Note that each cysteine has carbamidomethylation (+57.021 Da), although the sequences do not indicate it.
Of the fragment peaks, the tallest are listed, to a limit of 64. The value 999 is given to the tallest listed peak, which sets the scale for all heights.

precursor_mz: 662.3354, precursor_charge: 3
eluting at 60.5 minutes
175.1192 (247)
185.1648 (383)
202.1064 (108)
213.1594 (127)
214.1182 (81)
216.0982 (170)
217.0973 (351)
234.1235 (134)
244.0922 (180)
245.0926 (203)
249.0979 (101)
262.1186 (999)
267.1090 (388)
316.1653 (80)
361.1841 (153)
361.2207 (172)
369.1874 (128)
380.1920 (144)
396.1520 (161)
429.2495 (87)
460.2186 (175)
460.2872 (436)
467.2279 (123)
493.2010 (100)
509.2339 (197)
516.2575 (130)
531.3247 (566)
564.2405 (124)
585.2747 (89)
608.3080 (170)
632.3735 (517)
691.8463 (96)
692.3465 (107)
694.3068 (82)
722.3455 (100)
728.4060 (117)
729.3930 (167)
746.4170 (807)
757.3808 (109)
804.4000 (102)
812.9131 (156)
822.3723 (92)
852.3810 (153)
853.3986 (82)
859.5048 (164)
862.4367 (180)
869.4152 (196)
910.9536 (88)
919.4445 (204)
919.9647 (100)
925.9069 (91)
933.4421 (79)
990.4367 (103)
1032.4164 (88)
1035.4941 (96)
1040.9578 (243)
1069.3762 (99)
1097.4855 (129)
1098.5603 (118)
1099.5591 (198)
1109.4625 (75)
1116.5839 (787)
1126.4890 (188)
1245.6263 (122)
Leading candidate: FNVLEHEPCINTAVSVR, 0.99
PTMs: only the fixed ones | Backbone bonds with an ion: 12 of 16 | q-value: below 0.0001 | Measured neutral mass: 1983.984 Da | Residues whose order the peaks leave open: F1-N2, L4-E5, P8-C9, S15-V16
Peak identities:
175.1192,y1
185.1648,internal VL-CO
213.1594,internal VL
214.1182,internal NV
216.0982,internal NT
234.1235,a2
245.0926,b2-NH3
249.0979,internal EH-H2O
262.1186,b2
267.1090,internal EH
361.1841,b3
361.2207,y3
380.1920,internal LEH
396.1520,internal EHE
460.2872,y4
493.2010,internal EHEP
509.2339,internal LEHE
531.3247,y5
632.3735,y6
691.8463,y12^2
692.3465,y12^2+i
728.4060,y7-H2O
729.3930,y7-NH3
746.4170,y7
804.4000,y14-NH3^2
812.9131,y14^2
852.3810,b7-NH3
859.5048,y8
862.4367,y15^2
869.4152,b7
910.9536,y16-NH3^2
1099.5591,y10-NH3
1109.4625,b9-NH3
1116.5839,y10
1126.4890,b9
1245.6263,y11

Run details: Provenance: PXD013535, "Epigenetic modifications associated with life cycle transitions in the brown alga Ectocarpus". The sample originates from Ectocarpus siliculosus. Protease used: trypsin. Acquired on Q Exactive HF-X with HCD.